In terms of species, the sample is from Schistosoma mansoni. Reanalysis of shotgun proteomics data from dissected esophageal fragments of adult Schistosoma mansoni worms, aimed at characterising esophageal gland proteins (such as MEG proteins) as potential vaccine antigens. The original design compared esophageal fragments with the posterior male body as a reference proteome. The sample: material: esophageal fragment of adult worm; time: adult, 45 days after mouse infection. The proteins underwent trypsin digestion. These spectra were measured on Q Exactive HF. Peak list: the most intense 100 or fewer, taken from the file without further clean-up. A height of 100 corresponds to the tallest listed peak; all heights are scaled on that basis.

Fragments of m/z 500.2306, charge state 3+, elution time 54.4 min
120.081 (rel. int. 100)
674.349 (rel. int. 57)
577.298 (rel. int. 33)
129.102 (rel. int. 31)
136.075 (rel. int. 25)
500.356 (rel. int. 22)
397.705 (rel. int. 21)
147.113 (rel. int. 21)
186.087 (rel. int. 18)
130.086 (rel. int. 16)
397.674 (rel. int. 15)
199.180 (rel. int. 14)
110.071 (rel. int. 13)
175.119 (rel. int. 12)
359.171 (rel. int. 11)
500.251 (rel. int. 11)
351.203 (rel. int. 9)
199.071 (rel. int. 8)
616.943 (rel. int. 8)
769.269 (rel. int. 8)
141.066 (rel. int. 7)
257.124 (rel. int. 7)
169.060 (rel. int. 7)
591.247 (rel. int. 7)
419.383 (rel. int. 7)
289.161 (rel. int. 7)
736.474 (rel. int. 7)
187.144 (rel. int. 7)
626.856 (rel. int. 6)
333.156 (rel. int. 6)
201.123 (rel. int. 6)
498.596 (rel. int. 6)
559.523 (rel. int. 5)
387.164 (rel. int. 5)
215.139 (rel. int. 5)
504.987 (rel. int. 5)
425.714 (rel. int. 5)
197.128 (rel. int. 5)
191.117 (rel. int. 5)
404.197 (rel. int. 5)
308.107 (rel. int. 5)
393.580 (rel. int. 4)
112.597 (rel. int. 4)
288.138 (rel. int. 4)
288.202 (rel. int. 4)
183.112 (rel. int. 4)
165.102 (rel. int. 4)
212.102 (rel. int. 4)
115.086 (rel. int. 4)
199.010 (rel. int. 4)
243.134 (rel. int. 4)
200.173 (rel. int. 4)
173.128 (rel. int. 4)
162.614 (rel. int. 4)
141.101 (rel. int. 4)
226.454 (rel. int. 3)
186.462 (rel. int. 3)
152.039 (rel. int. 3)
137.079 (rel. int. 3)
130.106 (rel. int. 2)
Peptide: ANAFFC[Carbamidomethyl]NPPEGFK
Certainty: secure, 99%
Mods: carbamidomethylation on C6
Calculated mass: 1497.6711 Da
Error: -0.7 ppm
Bonds covered: 7 of 12
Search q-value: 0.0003
Taxon: Schistosoma mansoni
Measured neutral mass: 1497.670 Da
Fragment ions:
m/z 120.081: Imm-F
m/z 129.102: y1-H2O
m/z 130.086: y1-NH3
m/z 130.106: y1-H2O M+1
m/z 147.113: y1
m/z 169.060: b2-NH3
m/z 186.087: b2
m/z 212.102: internal-NP
m/z 257.124: b3
m/z 308.107: internal-FC[Carbamidomethyl]
m/z 333.156: internal-NAF
m/z 351.203: y3
m/z 387.164: b4-NH3
m/z 404.197: b4
m/z 577.298: y5
m/z 674.349: y6